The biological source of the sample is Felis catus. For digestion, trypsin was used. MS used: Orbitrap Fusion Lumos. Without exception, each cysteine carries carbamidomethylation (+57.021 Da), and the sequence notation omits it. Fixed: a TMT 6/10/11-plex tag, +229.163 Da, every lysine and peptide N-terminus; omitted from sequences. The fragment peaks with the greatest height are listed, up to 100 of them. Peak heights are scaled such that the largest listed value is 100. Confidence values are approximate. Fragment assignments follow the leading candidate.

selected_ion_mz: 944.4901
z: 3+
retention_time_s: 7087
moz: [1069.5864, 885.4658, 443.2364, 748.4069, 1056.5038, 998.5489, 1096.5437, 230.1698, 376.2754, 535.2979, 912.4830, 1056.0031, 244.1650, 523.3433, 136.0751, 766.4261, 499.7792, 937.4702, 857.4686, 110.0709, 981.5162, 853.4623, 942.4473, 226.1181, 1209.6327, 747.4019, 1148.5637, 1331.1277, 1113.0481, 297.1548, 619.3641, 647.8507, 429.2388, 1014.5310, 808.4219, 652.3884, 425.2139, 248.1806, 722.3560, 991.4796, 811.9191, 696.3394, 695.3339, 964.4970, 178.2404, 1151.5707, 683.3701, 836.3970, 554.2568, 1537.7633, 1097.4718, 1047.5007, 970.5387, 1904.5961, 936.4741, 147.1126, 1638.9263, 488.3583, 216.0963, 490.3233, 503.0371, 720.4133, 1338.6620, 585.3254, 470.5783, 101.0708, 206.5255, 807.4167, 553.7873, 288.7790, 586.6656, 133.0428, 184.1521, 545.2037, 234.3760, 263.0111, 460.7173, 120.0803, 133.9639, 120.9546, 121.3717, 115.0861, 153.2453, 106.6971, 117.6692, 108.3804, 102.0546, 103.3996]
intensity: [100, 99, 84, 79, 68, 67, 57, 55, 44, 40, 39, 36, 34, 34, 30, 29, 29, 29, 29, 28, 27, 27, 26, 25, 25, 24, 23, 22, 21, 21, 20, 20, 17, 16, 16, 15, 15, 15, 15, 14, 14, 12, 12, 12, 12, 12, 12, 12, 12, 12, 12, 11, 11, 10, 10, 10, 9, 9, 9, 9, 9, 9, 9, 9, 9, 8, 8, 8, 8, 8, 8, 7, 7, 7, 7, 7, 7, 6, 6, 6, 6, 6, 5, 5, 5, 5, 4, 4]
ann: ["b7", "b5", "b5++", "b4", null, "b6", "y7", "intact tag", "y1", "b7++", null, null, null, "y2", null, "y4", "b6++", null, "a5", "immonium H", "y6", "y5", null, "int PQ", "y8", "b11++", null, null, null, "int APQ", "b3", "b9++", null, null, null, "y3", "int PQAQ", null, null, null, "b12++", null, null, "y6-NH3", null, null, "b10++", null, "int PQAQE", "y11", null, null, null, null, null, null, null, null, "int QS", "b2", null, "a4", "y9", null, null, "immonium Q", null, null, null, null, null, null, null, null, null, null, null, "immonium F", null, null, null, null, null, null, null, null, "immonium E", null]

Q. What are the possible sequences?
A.
1) FLQ[Deamidated]EHLAPQAQEIDQSNEFK - firm, 99%

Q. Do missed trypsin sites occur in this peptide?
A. None were missed.

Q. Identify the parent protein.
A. Isovaleryl-CoA dehydrogenase, mitochondrial (IVD, A0ABI7Y7Z3), residues 62 to 81.